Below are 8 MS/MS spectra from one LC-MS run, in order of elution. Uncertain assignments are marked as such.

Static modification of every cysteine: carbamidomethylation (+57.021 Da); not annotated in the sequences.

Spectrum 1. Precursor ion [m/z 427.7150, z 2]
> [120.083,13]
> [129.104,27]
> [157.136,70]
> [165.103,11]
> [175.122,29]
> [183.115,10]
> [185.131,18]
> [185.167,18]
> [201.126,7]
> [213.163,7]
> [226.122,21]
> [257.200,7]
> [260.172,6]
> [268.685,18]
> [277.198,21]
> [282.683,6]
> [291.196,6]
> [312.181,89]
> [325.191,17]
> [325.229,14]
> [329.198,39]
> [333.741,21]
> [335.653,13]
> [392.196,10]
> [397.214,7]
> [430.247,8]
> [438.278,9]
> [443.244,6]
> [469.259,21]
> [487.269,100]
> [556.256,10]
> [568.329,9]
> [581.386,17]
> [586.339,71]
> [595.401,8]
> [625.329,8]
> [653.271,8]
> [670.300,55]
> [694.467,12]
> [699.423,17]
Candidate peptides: {"ALNEDHR": 0.98}
Calculated mass: 853.4042 Da
Cleavages seen: 5 of 6
Order taken from the database: E4-D5
Fragment matches: 157.136 = a_2, 175.122 = y_1, 185.131 = b_2, 312.181 = y_2, 335.653 = y_5^2+, 392.196 = y_6^2+, 556.256 = y_4, 653.271 = y_5-NH3, 670.300 = y_5

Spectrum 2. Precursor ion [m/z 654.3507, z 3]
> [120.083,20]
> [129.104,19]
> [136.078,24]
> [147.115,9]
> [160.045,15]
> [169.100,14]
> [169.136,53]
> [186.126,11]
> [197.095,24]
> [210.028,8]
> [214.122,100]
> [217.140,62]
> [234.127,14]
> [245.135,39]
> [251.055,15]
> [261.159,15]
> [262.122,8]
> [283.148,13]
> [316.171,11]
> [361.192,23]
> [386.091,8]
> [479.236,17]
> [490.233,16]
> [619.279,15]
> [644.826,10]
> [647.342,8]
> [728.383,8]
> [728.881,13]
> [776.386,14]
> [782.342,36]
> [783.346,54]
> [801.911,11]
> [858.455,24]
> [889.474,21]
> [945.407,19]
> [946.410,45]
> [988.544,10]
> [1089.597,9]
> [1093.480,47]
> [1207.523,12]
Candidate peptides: {"LMIEQQQTVIENEKEK as its M+1 isotope": 0.99}
Calculated mass: 1958.9983 Da
Cleavages seen: 8 of 15
Order taken from the database: L1-M2, E4-Q7, N12-E15
Fragment matches: 129.104 = y_1-H2O, 147.115 = y_1, 217.140 = a_2, 245.135 = b_2, 647.342 = y_5, 728.383 = y_12-H2O^2+, 728.881 = y_12-NH3^2+, 776.386 = y_6, 801.911 = y_13^2+, 858.455 = y_14^2+, 889.474 = y_7, 988.544 = y_8, 1089.597 = y_9

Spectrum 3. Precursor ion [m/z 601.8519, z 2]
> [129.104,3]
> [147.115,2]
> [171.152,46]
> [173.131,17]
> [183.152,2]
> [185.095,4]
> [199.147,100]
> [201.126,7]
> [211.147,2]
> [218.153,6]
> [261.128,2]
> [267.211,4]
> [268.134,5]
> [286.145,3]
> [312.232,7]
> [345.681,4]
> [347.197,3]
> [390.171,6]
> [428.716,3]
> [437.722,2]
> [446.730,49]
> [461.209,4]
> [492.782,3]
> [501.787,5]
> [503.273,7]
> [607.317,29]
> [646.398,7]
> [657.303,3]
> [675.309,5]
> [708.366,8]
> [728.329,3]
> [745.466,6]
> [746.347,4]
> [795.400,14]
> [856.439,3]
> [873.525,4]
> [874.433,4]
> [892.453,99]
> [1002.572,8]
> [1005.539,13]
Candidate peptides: {"TVEQVTELRK": 0.85}
Calculated mass: 1201.6667 Da
Cleavages seen: 5 of 9
Order taken from the database: T1-V2, T6-R9
Fragment matches: 129.104 = y_1-H2O, 147.115 = y_1, 173.131 = a_2, 201.126 = b_2, 492.782 = y_8-H2O^2+, 501.787 = y_8^2+, 646.398 = y_5, 745.466 = y_6, 873.525 = y_7, 1002.572 = y_8

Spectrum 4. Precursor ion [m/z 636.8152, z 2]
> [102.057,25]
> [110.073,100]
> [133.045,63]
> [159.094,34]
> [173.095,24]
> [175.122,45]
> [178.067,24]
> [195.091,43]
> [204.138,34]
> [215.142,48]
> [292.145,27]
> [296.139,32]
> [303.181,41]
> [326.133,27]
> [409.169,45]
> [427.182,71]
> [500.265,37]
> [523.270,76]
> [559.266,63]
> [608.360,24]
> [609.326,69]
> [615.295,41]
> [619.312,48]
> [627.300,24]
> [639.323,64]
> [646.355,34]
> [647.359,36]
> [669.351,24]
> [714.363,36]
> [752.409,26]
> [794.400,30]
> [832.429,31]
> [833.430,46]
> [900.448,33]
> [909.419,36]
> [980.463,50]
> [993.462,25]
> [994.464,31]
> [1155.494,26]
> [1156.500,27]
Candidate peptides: {"ELEWVDNPNR as its M+1 isotope": 0.99}
Calculated mass: 1270.5942 Da
Cleavages seen: 5 of 9
Order taken from the database: E1-E3, N7-N9
Fragment matches: 102.057 = a_1, 159.094 = immonium W, 175.122 = y_1, 215.142 = a_2, 500.265 = y_4, 615.295 = y_5, 639.323 = b_5-H2O, 714.363 = y_6, 900.448 = y_7

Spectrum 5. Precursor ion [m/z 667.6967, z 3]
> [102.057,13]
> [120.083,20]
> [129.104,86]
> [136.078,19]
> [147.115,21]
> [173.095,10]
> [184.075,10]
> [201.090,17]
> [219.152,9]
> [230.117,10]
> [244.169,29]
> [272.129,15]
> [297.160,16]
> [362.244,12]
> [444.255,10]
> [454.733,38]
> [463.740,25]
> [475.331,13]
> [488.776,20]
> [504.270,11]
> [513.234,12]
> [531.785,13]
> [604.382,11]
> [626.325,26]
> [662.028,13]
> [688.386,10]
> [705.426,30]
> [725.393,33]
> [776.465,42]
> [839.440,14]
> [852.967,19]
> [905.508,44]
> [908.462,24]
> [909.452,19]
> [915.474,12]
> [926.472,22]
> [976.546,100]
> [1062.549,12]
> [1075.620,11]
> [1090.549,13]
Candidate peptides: {"AN[Ammonia-loss]KTDLVNSVAEATELSKK": 0.75}
Fragment matches: 102.057 = immonium E, 129.104 = y_1-H2O, 147.115 = y_1, 173.095 = internal-AT, 201.090 = internal-AE, 272.129 = internal-AEA, 297.160 = b_3, 362.244 = y_3, 444.255 = y_8-H2O^2+, 454.733 = b_9-H2O^2+, 463.740 = b_9^2+, 475.331 = y_4, 488.776 = y_9^2+, 504.270 = b_10-H2O^2+, 513.234 = b_5, 626.325 = b_6, 662.028 = precursor-NH3^3+, 688.386 = y_13^2+, 705.426 = y_6, 725.393 = b_7, 776.465 = y_7, 839.440 = b_8, 852.967 = y_16^2+, 905.508 = y_8, 908.462 = b_9-H2O, 909.452 = b_9-NH3, 926.472 = b_9, 976.546 = y_9, 1075.620 = y_10

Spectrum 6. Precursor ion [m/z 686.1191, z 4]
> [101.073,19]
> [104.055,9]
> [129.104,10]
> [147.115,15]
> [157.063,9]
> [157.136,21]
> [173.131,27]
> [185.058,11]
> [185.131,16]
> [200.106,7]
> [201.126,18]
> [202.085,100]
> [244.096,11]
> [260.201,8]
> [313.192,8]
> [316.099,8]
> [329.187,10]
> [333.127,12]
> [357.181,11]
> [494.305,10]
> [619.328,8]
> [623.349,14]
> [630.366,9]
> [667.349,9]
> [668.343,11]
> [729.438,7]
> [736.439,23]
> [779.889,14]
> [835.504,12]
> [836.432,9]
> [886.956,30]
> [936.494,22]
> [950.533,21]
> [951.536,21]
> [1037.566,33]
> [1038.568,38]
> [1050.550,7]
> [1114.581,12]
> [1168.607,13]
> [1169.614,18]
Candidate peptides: {"LAQSLGADIVTLSGHDTLDTLTHYAK as its M+1 isotope": 0.90}
Calculated mass: 2739.4079 Da
Cleavages seen: 10 of 25
Order taken from the database: L1-A2, S4-L5, G6-A7, D8-I9, S13-L21, T22-A25
Fragment matches: 101.073 = immonium Q, 129.104 = y_1-H2O, 147.115 = y_1, 157.136 = a_2, 185.131 = b_2, 201.126 = y_2-NH3, 244.096 = internal-GAD, 313.192 = b_3, 329.187 = internal-QSL, 357.181 = internal-LGAD, 619.328 = y_5, 779.889 = y_14^2+, 836.432 = y_15^2+, 886.956 = y_16^2+, 936.494 = y_17^2+, 951.536 = b_10-NH3, 1050.550 = y_19^2+, 1114.581 = y_21^2+

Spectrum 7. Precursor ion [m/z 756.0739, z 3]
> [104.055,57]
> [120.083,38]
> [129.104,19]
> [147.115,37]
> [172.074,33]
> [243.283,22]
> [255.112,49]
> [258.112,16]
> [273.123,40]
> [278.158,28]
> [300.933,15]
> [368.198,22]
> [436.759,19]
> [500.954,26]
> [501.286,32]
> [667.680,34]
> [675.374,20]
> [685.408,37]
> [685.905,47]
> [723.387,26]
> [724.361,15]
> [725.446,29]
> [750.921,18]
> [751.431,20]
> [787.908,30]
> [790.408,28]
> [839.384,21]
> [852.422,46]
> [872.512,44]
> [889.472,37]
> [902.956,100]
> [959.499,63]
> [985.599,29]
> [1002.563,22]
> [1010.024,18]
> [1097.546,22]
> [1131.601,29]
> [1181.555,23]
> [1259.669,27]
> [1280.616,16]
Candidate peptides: unidentified

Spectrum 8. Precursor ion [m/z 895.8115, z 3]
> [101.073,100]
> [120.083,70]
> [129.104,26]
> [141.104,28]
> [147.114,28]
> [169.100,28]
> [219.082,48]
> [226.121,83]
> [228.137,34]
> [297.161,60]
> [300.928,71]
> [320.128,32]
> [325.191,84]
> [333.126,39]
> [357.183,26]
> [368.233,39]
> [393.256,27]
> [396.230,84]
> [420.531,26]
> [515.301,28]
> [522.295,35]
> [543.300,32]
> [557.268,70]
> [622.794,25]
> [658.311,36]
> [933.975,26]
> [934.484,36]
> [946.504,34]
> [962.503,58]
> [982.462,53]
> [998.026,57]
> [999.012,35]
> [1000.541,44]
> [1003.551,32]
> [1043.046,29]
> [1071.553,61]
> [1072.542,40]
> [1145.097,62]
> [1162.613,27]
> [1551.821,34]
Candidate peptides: {"APQVFFAGN[Deamidated]SISSTYLHDLIEFVK as its M+1 isotope": 0.90}
Calculated mass: 2683.3534 Da
Cleavages seen: 12 of 23
Order taken from the database: A1-P2, N9-I11, S12-L16, H17-I20, F22-V23
Fragment matches: 101.073 = immonium Q, 120.083 = immonium F, 129.104 = y_1-H2O, 141.104 = a_2, 147.114 = y_1, 169.100 = b_2, 226.121 = internal-PQ, 228.137 = internal-QV, 297.161 = b_3, 325.191 = internal-PQV, 368.233 = a_4, 393.256 = y_3, 396.230 = b_4, 522.295 = y_4, 543.300 = b_5, 933.975 = y_16^2+, 934.484 = y_16^2+ M+1, 962.503 = y_17^2+, 998.026 = y_18^2+, 1000.541 = y_8, 1071.553 = y_19^2+, 1145.097 = y_20^2+, 1551.821 = y_13

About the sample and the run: Five meat-spoiling bacteria (Brochothrix thermosphacta and four lactic acid bacteria of the genera Carnobacterium and Leuconostoc) were grown in a meat simulation medium under constant aeration with air, 100% N2, 30% CO2/70% O2 or 30% CO2/70% N2. The study asks how oxygen and carbon dioxide reshape each species' proteome, using label-free quantitative proteomics of exponential-phase cells from triplicate cultures. Sample details: material: bacterial cells; medium: meat simulation medium; time: exponential growth phase. For digestion, trypsin was used. Data were collected with HCD fragmentation on Q Exactive HF-X.